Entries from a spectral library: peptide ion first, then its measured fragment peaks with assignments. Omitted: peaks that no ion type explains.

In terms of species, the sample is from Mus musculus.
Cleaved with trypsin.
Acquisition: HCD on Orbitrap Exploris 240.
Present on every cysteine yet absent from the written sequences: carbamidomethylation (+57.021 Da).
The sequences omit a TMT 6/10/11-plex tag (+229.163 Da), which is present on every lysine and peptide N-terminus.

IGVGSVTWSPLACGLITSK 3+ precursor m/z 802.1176
(133.041; 10) [imm. C(cam)]
(159.089; 48) [imm. W]
(183.146; 32) [int. PL-CO]
(201.120; 9) [int. VT]
(211.141; 30) [int. PL]
(218.056; 7) [int. CG]
(230.166; 59) [whole tag]
(282.177; 16) [int. PLA]
(289.092; 11) [int. ACG]
(315.255; 7) [a1]
(331.139; 16) [int. CGL]
(343.249; 7) [b1]
(376.269; 57) [y1]
(400.270; 9) [b2]
(463.300; 48) [y2]
(556.357; 8) [b4]
(564.346; 100) [y3]
(625.375; 10) [b5-H2O]
(643.386; 28) [b5]
(677.429; 53) [y4]
(714.462; 8) [a6]
(742.454; 42) [b6]
(790.510; 9) [y5]
(825.487; 29) [b7-H2O]
(843.498; 48) [b7]
(847.530; 23) [y6]
(1001.578; 10) [a8]
(1007.558; 20) [y7]
(1011.562; 7) [b8-H2O]
(1029.569; 24) [b8]
(1098.599; 19) [b9-H2O]
(1116.604; 43) [b9]
(1288.737; 7) [y10]
Estimated probability: 99%

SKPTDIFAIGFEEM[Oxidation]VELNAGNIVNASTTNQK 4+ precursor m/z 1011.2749
(120.079; 51) [imm. F]
(186.084; 11) [int. NA]
(230.166; 80) [whole tag]
(376.270; 56) [y1]
(406.121; 10) [int. EEM[Oxidation]]
(494.290; 44) [b5^2]
(504.325; 29) [y2]
(550.831; 19) [b6^2]
(618.368; 20) [y3]
(624.364; 67) [b7^2]
(659.882; 100) [b8^2]
(674.448; 11) [b2]
(716.422; 71) [b9^2]
(719.410; 23) [y4]
(744.934; 63) [b10^2]
(818.463; 20) [b11^2]
(818.968; 24) [b11^2 M+1]
(820.460; 21) [y5]
(882.986; 26) [b12^2]
(883.487; 32) [b12^2 M+1]
(907.490; 38) [y6]
(947.504; 52) [b13^2]
(978.525; 13) [y7]
(979.529; 16) [y7 M+1]
(987.573; 21) [b5]
(1021.022; 19) [b14^2]
(1021.522; 28) [b14^2 M+1]
(1075.545; 10) [y8-NH3]
(1092.564; 38) [y8]
(1100.655; 12) [b6]
(1174.614; 11) [y9-NH3]
(1191.629; 42) [b17^2]
(1247.722; 12) [b7]
(1318.759; 18) [b8]
(1431.844; 20) [b9]
Estimated probability: 99%

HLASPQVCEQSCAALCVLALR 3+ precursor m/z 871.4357
(110.070; 10) [imm. H]
(133.041; 19) [imm. C(cam)]
(175.116; 28) [y1]
(226.115; 25) [int. PQ]
(230.166; 15) [whole tag]
(232.108; 6) [int. VC-CO]
(260.103; 10) [int. VC]
(262.081; 6) [int. CE-CO]
(271.172; 5) [y2-NH3]
(288.198; 8) [y2]
(290.076; 16) [int. CE]
(303.108; 6) [int. CAA]
(310.685; 12) [b4-H2O^2]
(319.690; 10) [b4^2]
(325.181; 7) [int. PQV]
(339.229; 4) [a1]
(345.153; 4) [int. ALC]
(359.210; 7) [b5-H2O^2]
(359.234; 12) [y3]
(367.224; 31) [b1]
(373.184; 7) [int. LCV]
(390.139; 4) [int. SCAA]
(418.132; 10) [int. CEQ]
(432.244; 32) [b6^2]
(444.221; 5) [int. ALCV]
(452.312; 5) [a2]
(472.316; 13) [y4]
(480.306; 35) [b2]
(481.777; 9) [b7^2]
(551.342; 60) [b3]
(571.385; 9) [y5]
(610.377; 11) [a4]
(620.361; 33) [b4-H2O]
(638.372; 100) [b4]
(731.411; 28) [y6]
(835.485; 14) [a6]
(844.493; 27) [y7]
(863.479; 40) [b6]
(915.529; 34) [y8]
(934.554; 15) [a7]
(962.545; 26) [b7]
(986.564; 26) [y9]
(1122.574; 6) [b8]
(1146.591; 32) [y10]
(1233.623; 40) [y11]
(1251.621; 4) [b9]
(1252.620; 6) [b9 M+1]
(1344.662; 7) [y12-NH3]
(1361.679; 17) [y12]
(1472.712; 4) [y13-H2O]
(1490.722; 9) [y13]
(1650.753; 11) [y14]
Estimated probability: 99%

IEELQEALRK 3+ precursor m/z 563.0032
(230.166; 100) [whole tag]
(315.254; 13) [a1]
(343.249; 12) [b1]
(358.748; 19) [y4^2]
(372.171; 6) [int. EEL]
(376.270; 51) [y1]
(472.290; 20) [b2]
(487.297; 6) [y6^2]
(515.343; 18) [y2-NH3]
(543.837; 16) [y7^2]
(573.336; 11) [a3]
(601.330; 80) [b3]
(608.357; 18) [y8^2]
(628.426; 26) [y3-NH3]
(663.872; 6) [y9-H2O^2]
(672.878; 29) [y9^2]
(686.416; 8) [a4]
(699.461; 25) [y4-NH3]
(714.412; 40) [b4]
(828.501; 12) [y5-NH3]
(842.466; 23) [b5]
(845.528; 6) [y5]
(943.518; 6) [a6]
(956.561; 7) [y6-NH3]
(971.506; 20) [b6]
(973.584; 6) [y6]
(1042.545; 12) [b7]
(1215.706; 8) [y8]
Estimated probability: 99%

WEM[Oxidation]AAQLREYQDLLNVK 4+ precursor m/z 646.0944
(136.074; 9) [imm. Y]
(228.131; 4) [int. LN]
(230.166; 39) [whole tag]
(244.089; 4) [int. QD]
(376.270; 91) [y1]
(388.248; 6) [a1]
(416.242; 8) [b1]
(475.337; 45) [y2]
(517.288; 5) [a2]
(545.284; 14) [b2]
(572.351; 27) [y3-NH3]
(589.378; 93) [y3]
(616.314; 4) [b8^2]
(628.319; 4) [b3-CH4SO]
(680.838; 9) [b9^2]
(685.434; 14) [y4-NH3]
(692.323; 11) [b3]
(699.355; 7) [b4-CH4SO]
(702.459; 19) [y4]
(762.364; 9) [b10^2]
(763.351; 18) [b4]
(826.397; 6) [b11^2]
(834.389; 5) [b5]
(875.403; 4) [b12-NH3^2]
(883.907; 100) [b12^2]
(898.449; 5) [b6-CH4SO]
(940.449; 10) [b13^2]
Estimated probability: 99%